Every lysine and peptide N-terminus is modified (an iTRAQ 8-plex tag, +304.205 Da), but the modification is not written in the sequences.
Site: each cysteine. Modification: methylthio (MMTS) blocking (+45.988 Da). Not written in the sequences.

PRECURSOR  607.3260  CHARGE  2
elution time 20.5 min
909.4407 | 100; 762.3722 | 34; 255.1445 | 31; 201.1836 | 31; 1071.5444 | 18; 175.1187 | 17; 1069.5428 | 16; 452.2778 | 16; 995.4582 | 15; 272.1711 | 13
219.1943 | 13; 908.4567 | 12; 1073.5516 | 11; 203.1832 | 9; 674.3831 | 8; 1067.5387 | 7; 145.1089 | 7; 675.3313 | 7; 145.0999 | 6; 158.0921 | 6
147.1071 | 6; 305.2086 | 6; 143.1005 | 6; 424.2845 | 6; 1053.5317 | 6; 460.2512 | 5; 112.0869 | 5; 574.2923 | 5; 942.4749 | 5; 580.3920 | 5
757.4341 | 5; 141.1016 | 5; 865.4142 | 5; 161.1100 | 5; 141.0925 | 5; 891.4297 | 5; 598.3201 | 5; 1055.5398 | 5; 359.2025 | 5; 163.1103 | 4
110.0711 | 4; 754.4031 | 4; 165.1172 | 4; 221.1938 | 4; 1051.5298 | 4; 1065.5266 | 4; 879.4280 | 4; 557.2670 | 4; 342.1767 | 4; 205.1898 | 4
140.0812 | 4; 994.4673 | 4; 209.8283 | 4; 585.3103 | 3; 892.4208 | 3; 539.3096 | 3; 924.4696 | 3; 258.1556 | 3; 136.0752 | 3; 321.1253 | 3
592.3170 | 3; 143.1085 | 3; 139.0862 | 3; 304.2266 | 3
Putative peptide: FSTNTSPR
Est. probability: 99%
Calculated monoisotopic mass: 1212.6406 Da; Mass error: -2.6 ppm; Intensity explained: 32%; Bond coverage: 7 of 7; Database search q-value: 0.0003; Measured neutral mass: 1212.637 Da; Stretches of unproven order: none
Annotated peaks: 762.37 y7 | 255.14 y2-NH3 | 175.12 y1 | 452.28 b1 | 272.17 y2 | 675.33 y6 | 158.09 y1-NH3 | 424.28 a1 | 460.25 y4 | 112.09 R-NH3 immonium | 574.29 y5 | 942.47 b6 | 598.32 p-H2O^2+ | 359.20 y3 | 754.40 b4 | 557.27 y5-NH3 | 342.18 y3-NH3 | 539.31 b2 | 924.47 b6-H2O

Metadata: Source species: Triticum aestivum. Protein digestion was performed with trypsin. MS instrument: Q Exactive HF.